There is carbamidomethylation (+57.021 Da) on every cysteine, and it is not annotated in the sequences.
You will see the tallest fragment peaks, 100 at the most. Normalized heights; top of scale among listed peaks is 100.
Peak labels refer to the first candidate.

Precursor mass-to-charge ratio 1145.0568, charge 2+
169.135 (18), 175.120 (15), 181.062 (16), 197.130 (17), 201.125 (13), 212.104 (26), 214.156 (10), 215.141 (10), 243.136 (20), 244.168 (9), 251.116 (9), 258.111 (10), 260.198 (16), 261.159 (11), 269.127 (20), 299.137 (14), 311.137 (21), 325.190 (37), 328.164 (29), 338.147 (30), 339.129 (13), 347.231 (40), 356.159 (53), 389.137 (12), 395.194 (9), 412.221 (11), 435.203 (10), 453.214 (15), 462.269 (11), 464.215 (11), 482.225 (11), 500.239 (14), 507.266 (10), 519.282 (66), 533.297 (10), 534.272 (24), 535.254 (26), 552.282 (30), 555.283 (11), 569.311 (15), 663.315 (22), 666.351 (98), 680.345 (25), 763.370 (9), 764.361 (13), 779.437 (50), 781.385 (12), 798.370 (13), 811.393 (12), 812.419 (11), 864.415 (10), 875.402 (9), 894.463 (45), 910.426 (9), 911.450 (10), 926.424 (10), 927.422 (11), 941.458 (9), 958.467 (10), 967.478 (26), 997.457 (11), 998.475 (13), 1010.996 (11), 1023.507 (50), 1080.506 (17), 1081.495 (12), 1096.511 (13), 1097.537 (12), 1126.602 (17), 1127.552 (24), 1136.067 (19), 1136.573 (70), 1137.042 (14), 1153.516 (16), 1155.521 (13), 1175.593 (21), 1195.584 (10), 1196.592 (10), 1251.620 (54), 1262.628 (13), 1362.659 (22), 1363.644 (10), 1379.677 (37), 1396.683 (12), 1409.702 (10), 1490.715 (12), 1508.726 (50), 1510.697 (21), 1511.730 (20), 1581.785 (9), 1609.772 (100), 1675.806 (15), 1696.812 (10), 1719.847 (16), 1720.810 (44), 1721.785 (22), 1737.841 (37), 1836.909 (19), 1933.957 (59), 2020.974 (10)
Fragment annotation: 260.198 = y(2) +LK, 347.231 = y(3) +S, 519.282 = y(5) +GD, 666.351 = y(6) +F, 779.437 = y(7) +I, 894.463 = y(8) +D, 1023.507 = y(9) +E, 1251.620 = y(11) +DI, 1379.677 = y(12) +Q, 1508.726 = y(13) +E, 1609.772 = y(14) +T, 1737.841 = y(15) +Q, 1836.909 = y(16) +V, 1933.957 = y(17) +P, 967.478 = y(17)++, 2020.974 = y(18) +S, 1010.996 = y(18)++, 269.127 = b(3) +GPN, 356.159 = b(4) +S, 453.214 = b(5) +P, 552.282 = b(6) +V, 680.345 = b(7) +Q, 781.385 = b(8) +T, 910.426 = b(9) +E, 1153.516 = b(11) +QD, 1362.659 = y(12)-NH3, 1490.715 = y(13)-H2O, 1720.810 = y(15)-NH3, 958.467 = y(17)-H2O++, 251.116 = b(3)-H2O, 338.147 = b(4)-H2O, 339.129 = b(4)-NH3, 435.203 = b(5)-H2O, 534.272 = b(6)-H2O, 535.254 = b(6)-NH3, 663.315 = b(7)-NH3, 763.370 = b(8)-H2O, 764.361 = b(8)-NH3, 328.164 = a(4), 169.135 = int PV-CO, 197.130 = int PV, 201.125 = int SL, 212.104 = int PN, 215.141 = int IE-CO, 243.136 = int IE, 258.111 = int EQ, 299.137 = int PNS, 325.190 = int PVQ, 412.221 = int SPVQ, 555.283 = int PVQTE
Putative peptide: GPNSPVQTEQDIEDIFGDSLK
Conf.: 0.99
Precursor error: +8.0 ppm | Matched intensity: 66% | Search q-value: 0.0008 | Protein: Egg-specific protein (693022, Q17219) | Location: 139-159 | Taxon: Bombyx mori | Precursor neutral mass: 2288.099 Da | Peptide ends: one end was not made by the enzyme | Order taken from the database: G1-N3, G17-D18, L20-K21

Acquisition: The sample material stems from Bombyx mori. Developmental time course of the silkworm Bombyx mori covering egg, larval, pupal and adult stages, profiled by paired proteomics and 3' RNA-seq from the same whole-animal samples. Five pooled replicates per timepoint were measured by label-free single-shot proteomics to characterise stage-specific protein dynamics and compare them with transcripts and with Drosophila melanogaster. Conditions of this sample: material: whole animal; time: egg, freshly laid (white); stage: egg. The peptides come from proteins digested with trypsin. The measurements used Orbitrap Exploris 480 as the mass spectrometer and HCD for fragmentation.